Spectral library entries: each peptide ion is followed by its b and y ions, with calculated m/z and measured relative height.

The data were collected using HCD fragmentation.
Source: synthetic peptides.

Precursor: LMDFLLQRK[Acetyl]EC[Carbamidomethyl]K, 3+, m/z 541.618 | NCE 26
245.132 4 b2+
307.143 2 y2+
360.159 2 b3+
502.271 4 y7++
558.813 5 y8++
632.348 15 y9++
689.861 100 y10++
755.381 48 y11++

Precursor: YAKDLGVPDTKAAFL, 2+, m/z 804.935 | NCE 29
132.102 2 y1+
235.108 9 b2+
279.170 24 y2+
350.207 2 y3+
363.203 11 b3+
421.245 1 y4+
478.230 44 b4+
549.340 8 y5+
591.314 32 b5+
594.817 1 b11++
630.335 15 b12++
648.335 14 b6+
650.387 21 y6+
665.854 21 b13++
687.885 22 y13++
723.404 4 y14++
739.388 15 b14++
747.404 95 b7+
765.414 2 y7+
844.456 11 b8+
862.467 100 y8+
959.483 6 b9+
961.535 6 y9+
1018.557 21 y10+
1060.531 3 b10+
1131.641 9 y11+
1188.626 3 b11+
1246.668 12 y12+
1259.663 3 b12+
1330.700 6 b13+
1374.763 2 y13+

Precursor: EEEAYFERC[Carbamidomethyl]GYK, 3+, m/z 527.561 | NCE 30
147.113 13 y1+
259.092 6 b2+
310.176 4 y2+
342.168 5 y5++
367.198 3 y3+
406.690 17 y6++
480.224 93 y7++
527.228 4 y4+
561.755 100 y8++
597.274 92 y9++
661.795 73 y10++
683.329 7 y5+
726.317 7 y11++
812.372 12 y6+
959.440 15 y7+
1122.504 4 y8+

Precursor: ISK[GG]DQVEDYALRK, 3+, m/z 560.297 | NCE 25
147.113 4 y1+
201.123 9 b2+
303.214 2 y2+
325.703 9 y5++
383.216 7 y6++
393.211 2 b6++
416.298 4 y3+
443.261 3 b3+
447.738 7 y7++
457.733 2 b7++
487.335 9 y4+
497.272 4 y8++
515.246 3 b8++
558.288 3 b4+
561.301 4 y9++
618.815 20 y10++
650.398 10 y5+
686.347 7 b5+
688.838 4 b11++
739.884 35 y11++
765.425 17 y6+
766.889 3 b12++
783.400 100 y12++
785.415 7 b6+
894.468 14 y7+
1029.485 5 b8+

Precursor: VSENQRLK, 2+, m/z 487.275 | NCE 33
147.113 24 y1+
187.108 18 b2+
260.197 5 y2+
329.703 12 y5++
357.680 2 b6++
394.225 14 y6++
416.298 9 y3+
437.741 85 y7++
544.357 15 y4+
658.399 54 y5+
714.353 6 b6+
787.442 57 y6+
827.437 4 b7+
874.474 100 y7+

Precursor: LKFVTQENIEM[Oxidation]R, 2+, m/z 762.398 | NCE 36
175.119 26 y1+
242.186 94 b2+
322.154 26 y2+
389.255 100 b3+
451.197 17 y3+
488.323 15 b4+
564.281 6 y4+
678.324 21 y5+
705.856 11 y11++
807.367 26 y6+
935.425 26 y7+
1036.473 70 y8+
1135.541 34 y9+
1282.610 40 y10+

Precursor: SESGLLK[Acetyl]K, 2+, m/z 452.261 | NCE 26
147.113 8 y1+
217.082 45 b2+
304.114 4 b3+
317.218 14 y2+
344.224 4 y6++
430.302 16 y3+
543.386 5 y4+
600.408 19 y5+
687.440 100 y6+
816.483 2 y7+

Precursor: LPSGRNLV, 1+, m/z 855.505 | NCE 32
211.144 13 b2+
298.176 8 b3+
345.213 6 y3+
355.198 6 b4+
501.314 9 y4+
511.299 100 b5+
558.336 13 y5+
625.342 53 b6+
645.368 23 y6+
738.426 44 b7+
742.421 22 y7+

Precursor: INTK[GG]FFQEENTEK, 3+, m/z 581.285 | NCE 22
147.113 6 y1+
228.134 34 b2+
276.155 2 y2+
286.164 2 b4++
329.182 7 b3+
359.698 4 b5++
375.169 2 y6++
377.203 5 y3+
433.232 12 b6++
439.199 15 y7++
491.246 14 y4+
497.261 14 b7++
512.733 21 y8++
561.783 5 b8++
571.320 7 b4+
586.267 11 y9++
620.289 28 y5+
626.304 1 b9++
683.325 1 b10++
707.336 21 y10++
718.388 17 b5+
733.849 1 b11++
749.331 79 y6+
757.860 100 y11++
798.370 3 b12++
814.881 68 y12++
865.457 8 b6+
877.390 33 y7+
993.515 2 b7+
1024.458 10 y8+
1171.527 8 y9+

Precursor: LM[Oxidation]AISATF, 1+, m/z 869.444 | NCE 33
261.127 46 b2+
267.134 5 y2+
332.164 100 b3+
338.171 1 y3+
445.248 9 b4+
532.280 3 b5+
603.317 2 b6+

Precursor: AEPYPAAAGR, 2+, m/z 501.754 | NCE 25
201.087 17 b2+
271.656 20 y6++
298.140 3 b3+
353.188 4 y7++
374.215 1 y4+
401.714 100 y8++
445.252 2 y5+
461.203 2 b4+
542.305 83 y6+
705.368 4 y7+
802.421 39 y8+

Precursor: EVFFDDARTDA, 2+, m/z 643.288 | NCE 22
205.082 7 y2+
229.118 70 b2+
306.130 10 y3+
376.187 29 b3+
455.699 18 y8++
462.231 13 y4+
523.255 5 b4+
529.233 100 y9++
533.268 23 y5+
578.767 3 y10++
598.765 8 b10++
638.282 4 b5+
648.295 34 y6+
753.309 2 b6+
763.322 93 y7+
910.390 74 y8+
980.447 4 b8+
1057.458 76 y9+
1081.495 2 b9+

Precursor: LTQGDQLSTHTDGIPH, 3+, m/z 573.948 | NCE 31
156.077 21 y1+
215.139 23 b2+
253.130 100 y2+
388.688 5 y7++
423.235 6 y4+
439.212 4 y8++
482.728 18 y9++
538.262 4 y5+
539.270 11 y10++
603.299 6 y11++
639.310 6 y6+
643.305 1 b6+
660.813 5 y12++
689.323 39 y13++
753.353 10 y14++
776.369 4 y7+
803.876 9 y15++
877.416 3 y8+
964.448 8 y9+
1077.532 2 y10+
1354.623 4 b13+